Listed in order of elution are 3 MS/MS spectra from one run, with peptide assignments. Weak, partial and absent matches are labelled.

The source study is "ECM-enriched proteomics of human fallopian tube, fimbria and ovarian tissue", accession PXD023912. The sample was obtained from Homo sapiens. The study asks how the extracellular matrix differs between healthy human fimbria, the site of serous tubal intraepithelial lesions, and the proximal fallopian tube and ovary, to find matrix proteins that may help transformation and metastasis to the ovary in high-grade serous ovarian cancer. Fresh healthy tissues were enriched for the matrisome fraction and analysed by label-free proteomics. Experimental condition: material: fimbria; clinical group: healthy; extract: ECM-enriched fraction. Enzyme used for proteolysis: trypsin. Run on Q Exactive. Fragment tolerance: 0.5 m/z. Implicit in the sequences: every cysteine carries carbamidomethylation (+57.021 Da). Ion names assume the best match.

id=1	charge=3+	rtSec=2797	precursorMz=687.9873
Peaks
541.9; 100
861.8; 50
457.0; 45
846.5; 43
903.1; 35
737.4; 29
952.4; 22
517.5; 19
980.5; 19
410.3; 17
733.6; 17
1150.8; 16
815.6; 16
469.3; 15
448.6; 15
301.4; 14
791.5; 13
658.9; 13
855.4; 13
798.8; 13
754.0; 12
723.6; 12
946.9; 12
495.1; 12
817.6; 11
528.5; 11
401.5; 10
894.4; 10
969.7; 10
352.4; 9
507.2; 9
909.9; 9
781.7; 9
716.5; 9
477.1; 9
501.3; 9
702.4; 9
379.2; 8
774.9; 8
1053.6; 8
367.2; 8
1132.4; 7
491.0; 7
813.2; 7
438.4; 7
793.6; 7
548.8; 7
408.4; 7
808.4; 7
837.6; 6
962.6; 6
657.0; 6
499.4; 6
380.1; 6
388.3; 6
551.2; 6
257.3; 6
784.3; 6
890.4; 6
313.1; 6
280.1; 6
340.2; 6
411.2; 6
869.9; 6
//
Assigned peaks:
m/z 702.4: y8
m/z 815.6: y9
m/z 408.4: y9^2
m/z 457.0: y10^2
m/z 969.7: y11
m/z 541.9: y12^2
m/z 813.2: y18^2
m/z 861.8: y19^2
m/z 946.9: y21^2
m/z 438.4: b5
m/z 980.5: b11
m/z 491.0: b11^2
m/z 1150.8: b13
m/z 791.5: b9-H2O
m/z 962.6: b11-H2O
Proposed sequence: GLP(ox)GPP(ox)GSNGNP(ox)GPP(ox)GPSGSP(ox)GK
Certainty: 0.35
Other contenders: GLP(ox)GPP(ox)GSNGNP(ox)GPP(ox)GP(ox)SGSPGK (0.30); other (0.35)
Measured neutral mass: 2060.940 Da

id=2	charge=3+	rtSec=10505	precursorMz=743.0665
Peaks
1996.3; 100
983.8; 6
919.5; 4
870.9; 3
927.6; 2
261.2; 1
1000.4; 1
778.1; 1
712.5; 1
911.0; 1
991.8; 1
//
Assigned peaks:
m/z 261.2: y2
m/z 919.5: y17^2
m/z 927.6: b17^2
m/z 983.8: b18^2
Proposed sequence: LLYPADTPVGN(deam)DQLLEILNK
Certainty: 0.40
Other contenders: LLYPADTPVGNDQ(deam)LLEILNK (0.10); other (0.50)
Measured neutral mass: 2226.178 Da

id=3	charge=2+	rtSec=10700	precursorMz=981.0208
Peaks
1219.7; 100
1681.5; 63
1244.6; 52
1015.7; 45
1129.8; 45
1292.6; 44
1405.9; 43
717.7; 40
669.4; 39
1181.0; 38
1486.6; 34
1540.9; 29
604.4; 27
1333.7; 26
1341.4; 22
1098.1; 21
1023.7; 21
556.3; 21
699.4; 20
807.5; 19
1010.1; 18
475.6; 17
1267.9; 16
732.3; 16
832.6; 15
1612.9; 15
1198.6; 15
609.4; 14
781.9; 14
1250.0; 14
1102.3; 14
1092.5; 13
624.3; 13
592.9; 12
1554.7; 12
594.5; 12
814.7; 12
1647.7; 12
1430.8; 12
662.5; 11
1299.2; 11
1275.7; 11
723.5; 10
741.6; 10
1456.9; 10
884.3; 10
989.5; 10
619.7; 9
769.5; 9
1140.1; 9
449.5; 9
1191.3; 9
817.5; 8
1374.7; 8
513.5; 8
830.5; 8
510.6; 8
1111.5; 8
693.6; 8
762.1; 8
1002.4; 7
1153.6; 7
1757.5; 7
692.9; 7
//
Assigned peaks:
m/z 475.6: y5
m/z 604.4: y6
m/z 717.7: y7
m/z 830.5: y8
m/z 1015.7: y10
m/z 1129.8: y11
m/z 1292.6: y12
m/z 1405.9: y13
m/z 556.3: b5
m/z 669.4: b6
m/z 832.6: b7
m/z 1244.6: b11
m/z 1486.6: b13
m/z 699.4: y7-H2O
m/z 1111.5: y11-H2O
m/z 1275.7: y12-NH3
Proposed sequence: (carb)-VGLNELYNGQILETIGGK
Certainty: 0.85
Other contenders: other (0.15)
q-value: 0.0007
Measured neutral mass: 1960.027 Da